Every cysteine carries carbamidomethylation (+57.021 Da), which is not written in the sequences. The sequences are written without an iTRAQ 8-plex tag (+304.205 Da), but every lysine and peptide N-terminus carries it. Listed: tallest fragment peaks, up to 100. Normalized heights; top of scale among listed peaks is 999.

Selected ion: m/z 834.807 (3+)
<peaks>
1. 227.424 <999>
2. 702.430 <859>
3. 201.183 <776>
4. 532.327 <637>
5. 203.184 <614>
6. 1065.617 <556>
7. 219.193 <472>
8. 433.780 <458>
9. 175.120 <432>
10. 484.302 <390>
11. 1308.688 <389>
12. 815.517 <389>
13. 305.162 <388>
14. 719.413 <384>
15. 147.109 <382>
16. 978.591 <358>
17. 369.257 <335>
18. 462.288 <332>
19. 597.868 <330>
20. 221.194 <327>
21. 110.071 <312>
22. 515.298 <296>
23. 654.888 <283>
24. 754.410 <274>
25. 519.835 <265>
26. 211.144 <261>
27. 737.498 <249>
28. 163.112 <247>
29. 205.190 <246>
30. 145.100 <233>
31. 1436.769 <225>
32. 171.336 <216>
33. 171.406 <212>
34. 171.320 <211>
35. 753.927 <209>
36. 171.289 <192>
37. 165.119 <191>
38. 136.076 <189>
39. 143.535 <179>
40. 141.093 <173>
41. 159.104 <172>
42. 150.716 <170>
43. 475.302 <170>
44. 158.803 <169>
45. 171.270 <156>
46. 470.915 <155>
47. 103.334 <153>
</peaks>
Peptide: KETVQNESYLGLPIFR
Match confidence: 0.99
Modifications: only the fixed ones; Molecular formula: C100[13C]14H184N28[15N]2O32; Explained intensity: 52%; Cleavages seen: 12 of 15; Stretches of unproven order: G11-L12, P13-F15
Annotation: 136.076 imm. Y | 175.120 y_1 | 211.144 int(LP) | 305.162 y_2-NH3 | 369.257 b_1 2+ | 433.780 b_2 2+ | 475.302 b_3-H2O 2+ | 484.302 b_3 2+ | 515.298 y_4-NH3 | 532.327 y_4 | 597.868 b_5 2+ | 654.888 b_6 2+ | 702.430 y_6 | 719.413 b_7 2+ | 737.498 b_1 | 753.927 b_8-H2O 2+ | 754.410 b_8-NH3 2+ | 815.517 y_7 | 978.591 y_8 | 1065.617 y_9 | 1308.688 y_11 | 1436.769 y_12

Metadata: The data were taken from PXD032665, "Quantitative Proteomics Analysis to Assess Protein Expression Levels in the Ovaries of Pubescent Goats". Sample from Capra hircus. The sample: strain: Anhui white goat; material: ovary; itraq mix: prepubertal and pubertal ovaries. The proteins were cleaved with trypsin. These spectra were measured on Q Exactive HF.